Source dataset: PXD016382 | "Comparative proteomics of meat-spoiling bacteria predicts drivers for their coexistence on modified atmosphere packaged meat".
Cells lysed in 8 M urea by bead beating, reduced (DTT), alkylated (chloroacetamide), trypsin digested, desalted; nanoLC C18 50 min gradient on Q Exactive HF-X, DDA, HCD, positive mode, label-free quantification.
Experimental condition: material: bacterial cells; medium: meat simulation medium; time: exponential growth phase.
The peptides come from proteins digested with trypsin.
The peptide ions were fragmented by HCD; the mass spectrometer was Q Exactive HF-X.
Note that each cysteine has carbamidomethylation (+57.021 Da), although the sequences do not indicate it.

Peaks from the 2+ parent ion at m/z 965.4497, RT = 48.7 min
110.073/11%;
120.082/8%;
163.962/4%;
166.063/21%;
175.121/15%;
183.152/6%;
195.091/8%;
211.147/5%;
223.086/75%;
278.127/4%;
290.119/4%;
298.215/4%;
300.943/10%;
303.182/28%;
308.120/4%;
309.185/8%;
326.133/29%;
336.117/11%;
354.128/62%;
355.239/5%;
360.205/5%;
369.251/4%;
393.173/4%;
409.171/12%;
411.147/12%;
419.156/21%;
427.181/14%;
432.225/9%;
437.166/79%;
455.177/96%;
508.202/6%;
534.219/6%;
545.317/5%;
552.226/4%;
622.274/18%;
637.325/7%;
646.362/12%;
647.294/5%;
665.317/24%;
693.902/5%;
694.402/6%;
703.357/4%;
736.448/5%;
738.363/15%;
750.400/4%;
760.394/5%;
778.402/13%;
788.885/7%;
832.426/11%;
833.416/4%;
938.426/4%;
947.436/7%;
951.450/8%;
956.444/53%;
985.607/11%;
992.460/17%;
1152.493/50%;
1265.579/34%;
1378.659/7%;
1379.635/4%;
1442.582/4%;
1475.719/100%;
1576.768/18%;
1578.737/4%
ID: (+27.99)-HGMTPIICCGETLEQR
Estimated probability: 0.90
Molecular formula: C78H128N24O27S3 | Calculated mass: 1928.8543 Da | Precursor mass error: +15.8 ppm | Matched intensity: 81% | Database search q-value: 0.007 | Protein: Triosephosphate isomerase (tpiA, A0A1D2K0X9) | Protein's organism: Brochothrix thermosphacta | Measured neutral mass: 1928.885 Da | Order not fixed by the main ion series: G10-E11
Labelled peaks: imm H at 110.073; b1 at 166.063; y1 at 175.121; internal PI-CO at 183.152; a2 at 195.091; internal PI at 211.147; b2 at 223.086; internal GMT at 290.119; y2 at 303.182; a3 at 326.133; b3-H2O at 336.117; b3 at 354.128; a4 at 427.181; y3 at 432.225; b4-H2O at 437.166; b4 at 455.177; b5-H2O at 534.219; y4 at 545.317; b5 at 552.226; a6 at 637.325; y5 at 646.362; b6 at 665.317; y12^2 at 738.363; b7-H2O at 760.394; b7 at 778.402; y13^2 at 788.885; y7 at 832.426; b8 at 938.426; p-H2O^2 at 956.444; y8 at 992.460; y9 at 1152.493; y10 at 1265.579; y11 at 1378.659; y12 at 1475.719; y13 at 1576.768